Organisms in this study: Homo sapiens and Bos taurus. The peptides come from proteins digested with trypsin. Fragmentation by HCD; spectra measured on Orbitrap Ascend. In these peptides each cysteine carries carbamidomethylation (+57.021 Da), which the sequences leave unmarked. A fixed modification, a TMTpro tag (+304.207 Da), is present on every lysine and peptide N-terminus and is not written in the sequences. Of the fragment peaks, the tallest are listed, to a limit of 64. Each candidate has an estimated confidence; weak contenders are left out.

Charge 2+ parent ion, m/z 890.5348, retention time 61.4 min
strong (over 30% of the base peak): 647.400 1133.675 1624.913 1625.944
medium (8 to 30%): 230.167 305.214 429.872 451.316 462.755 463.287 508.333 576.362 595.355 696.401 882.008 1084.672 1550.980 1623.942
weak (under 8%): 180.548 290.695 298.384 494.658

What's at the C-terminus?
Lysine, K.

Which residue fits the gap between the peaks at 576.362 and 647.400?
Taking the difference yields 71.038, in agreement with alanine (A), residue mass 71.037.

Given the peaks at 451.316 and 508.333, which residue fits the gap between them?
Spacing 57.017 -> glycine (G), residue mass 57.021.

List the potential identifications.
SALAPNLLTSGK
Confidence in the match: firm

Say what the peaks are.
cleaved tag = 305.21, y1 = 451.32, y2 = 508.33, b3 = 576.36, b4 = 647.40, b8 = 1084.67, y8 = 1133.68

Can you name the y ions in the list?
y1, y2 and y8.

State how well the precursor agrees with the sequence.
-11.3 ppm, based on a calculated m/z of 890.5448.